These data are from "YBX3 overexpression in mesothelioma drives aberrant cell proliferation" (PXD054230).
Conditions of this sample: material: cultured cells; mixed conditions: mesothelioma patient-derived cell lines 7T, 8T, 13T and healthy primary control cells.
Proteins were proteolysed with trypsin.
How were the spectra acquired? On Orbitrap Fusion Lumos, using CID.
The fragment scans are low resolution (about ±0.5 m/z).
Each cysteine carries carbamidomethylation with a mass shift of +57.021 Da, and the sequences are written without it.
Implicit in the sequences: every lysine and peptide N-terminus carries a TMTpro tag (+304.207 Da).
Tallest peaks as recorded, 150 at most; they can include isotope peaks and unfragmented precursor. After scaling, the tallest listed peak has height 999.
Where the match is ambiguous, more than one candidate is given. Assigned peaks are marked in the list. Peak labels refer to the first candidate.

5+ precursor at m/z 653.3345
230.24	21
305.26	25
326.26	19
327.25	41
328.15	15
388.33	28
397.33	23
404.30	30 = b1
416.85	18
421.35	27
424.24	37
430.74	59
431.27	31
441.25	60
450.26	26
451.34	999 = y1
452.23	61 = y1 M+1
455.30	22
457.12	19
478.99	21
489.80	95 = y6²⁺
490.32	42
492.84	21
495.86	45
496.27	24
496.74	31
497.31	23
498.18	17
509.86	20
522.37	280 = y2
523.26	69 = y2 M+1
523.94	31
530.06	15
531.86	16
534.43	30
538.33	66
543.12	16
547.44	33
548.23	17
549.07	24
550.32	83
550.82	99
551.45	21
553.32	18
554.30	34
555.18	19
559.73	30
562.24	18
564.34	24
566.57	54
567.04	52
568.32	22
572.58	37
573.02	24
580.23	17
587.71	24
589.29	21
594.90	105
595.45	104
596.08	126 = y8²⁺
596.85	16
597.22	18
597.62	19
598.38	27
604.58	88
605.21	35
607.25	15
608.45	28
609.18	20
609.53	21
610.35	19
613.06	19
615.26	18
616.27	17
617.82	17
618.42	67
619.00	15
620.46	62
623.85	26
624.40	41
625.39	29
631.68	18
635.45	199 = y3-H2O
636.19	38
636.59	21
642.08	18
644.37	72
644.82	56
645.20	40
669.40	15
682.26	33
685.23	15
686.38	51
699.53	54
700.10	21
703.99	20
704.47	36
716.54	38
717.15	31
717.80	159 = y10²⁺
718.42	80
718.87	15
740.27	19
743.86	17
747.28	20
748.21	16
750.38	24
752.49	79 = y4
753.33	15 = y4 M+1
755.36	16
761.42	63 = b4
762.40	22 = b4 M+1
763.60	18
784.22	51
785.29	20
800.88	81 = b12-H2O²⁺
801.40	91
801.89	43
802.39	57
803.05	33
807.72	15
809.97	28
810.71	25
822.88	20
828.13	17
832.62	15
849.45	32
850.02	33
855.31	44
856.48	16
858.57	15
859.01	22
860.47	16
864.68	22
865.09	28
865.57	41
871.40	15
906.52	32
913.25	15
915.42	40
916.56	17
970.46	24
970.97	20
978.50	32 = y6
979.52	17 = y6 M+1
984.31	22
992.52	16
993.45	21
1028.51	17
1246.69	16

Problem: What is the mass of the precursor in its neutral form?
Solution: 3261.636 Da, from (m/z − 1.00728) × 5.

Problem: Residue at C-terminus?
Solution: Lysine, written K.

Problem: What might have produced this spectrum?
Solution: VWGNVGTVEWADPIEDPDPEVMAK
Estimated probability: 99%

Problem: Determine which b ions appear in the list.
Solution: b1 and b4.